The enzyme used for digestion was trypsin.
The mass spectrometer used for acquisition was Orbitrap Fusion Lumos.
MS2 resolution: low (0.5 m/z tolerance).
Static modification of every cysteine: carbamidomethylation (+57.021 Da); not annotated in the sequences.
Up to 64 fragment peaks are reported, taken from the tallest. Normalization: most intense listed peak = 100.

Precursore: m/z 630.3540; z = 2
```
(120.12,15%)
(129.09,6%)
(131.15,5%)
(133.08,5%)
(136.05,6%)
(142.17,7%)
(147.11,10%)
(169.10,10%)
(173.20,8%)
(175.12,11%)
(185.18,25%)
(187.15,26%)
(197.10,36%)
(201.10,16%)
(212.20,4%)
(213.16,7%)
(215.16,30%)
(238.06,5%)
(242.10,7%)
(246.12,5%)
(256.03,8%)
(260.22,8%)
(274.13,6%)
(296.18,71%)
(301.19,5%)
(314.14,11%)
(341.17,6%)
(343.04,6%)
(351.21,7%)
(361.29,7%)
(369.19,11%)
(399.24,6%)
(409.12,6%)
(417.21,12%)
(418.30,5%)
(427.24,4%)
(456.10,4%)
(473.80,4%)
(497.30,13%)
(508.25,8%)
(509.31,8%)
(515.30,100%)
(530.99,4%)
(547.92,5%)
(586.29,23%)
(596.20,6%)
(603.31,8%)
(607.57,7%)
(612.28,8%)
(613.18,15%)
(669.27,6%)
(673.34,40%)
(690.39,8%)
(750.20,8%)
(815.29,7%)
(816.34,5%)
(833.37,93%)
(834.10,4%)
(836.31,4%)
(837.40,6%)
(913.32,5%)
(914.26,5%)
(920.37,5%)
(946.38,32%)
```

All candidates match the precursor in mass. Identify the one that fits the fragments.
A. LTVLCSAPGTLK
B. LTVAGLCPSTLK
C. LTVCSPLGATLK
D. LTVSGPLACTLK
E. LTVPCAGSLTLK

A fits best. Matching b and y ions: 14 for A, 7 for B, 7 for C, 7 for D and 7 for E.

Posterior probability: 99%
Peak labels: 129.09 y1-H2O; 147.11 y1; 187.15 a2; 197.10 b2-H2O; 215.16 b2; 242.10 y2-H2O; 260.22 y2; 296.18 b3-H2O; 314.14 b3; 361.29 y3; 399.24 a4; 417.21 y8^2; 427.24 b4; 473.80 y9^2; 497.30 y5-H2O; 515.30 y5; 586.29 y6; 673.34 y7; 815.29 y8-H2O; 833.37 y8; 946.38 y9